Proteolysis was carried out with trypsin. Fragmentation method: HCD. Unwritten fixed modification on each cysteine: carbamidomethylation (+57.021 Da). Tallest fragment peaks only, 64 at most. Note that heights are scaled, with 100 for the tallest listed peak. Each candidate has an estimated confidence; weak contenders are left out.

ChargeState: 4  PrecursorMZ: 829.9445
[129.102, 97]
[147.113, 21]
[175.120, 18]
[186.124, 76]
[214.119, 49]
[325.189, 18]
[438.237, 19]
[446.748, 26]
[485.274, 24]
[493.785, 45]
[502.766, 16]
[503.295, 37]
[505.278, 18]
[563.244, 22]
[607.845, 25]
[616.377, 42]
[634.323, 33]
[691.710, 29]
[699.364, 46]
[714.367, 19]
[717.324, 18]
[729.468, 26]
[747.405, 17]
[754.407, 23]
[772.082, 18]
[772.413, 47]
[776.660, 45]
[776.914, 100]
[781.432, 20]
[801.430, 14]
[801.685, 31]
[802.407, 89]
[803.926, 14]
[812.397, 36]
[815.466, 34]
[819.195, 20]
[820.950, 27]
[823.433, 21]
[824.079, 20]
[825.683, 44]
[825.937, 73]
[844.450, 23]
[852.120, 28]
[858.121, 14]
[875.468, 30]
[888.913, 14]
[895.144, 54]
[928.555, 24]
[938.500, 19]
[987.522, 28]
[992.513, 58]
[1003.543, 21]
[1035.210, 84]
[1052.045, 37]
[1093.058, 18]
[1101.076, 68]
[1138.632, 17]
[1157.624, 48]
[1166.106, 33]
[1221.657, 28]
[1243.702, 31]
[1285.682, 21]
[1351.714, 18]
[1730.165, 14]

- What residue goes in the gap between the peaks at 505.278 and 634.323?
  Here the gap is 129.045, a match for glutamate (E) with its residue mass of 129.043.

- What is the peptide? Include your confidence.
  NVKYELQQLEGSSDRILELDQELIKAER
Conf.: probable

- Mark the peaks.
  175.12 y1; 186.12 a2; 214.12 b2; 325.19 b3-NH3; 438.24 b7++; 493.79 y8++; 503.30 y4; 505.28 b4; 607.85 y10++; 616.38 y5; 634.32 b5; 729.47 y6; 747.41 b6; 772.08 y20+++; 772.41 y20+++ isotope; 776.66 y26++++; 776.91 y26++++ isotope; 801.43 y27++++; 801.69 y27++++ isotope; 825.68 parent-NH3++++; 825.94 parent-NH3++++ isotope; 875.47 b7; 895.14 y23+++; 987.52 b17++; 992.51 y25+++; 1035.21 y26+++; 1052.05 b18++; 1101.08 y19++; 1157.62 y20++; 1166.11 b20++; 1221.66 y21++; 1285.68 y22++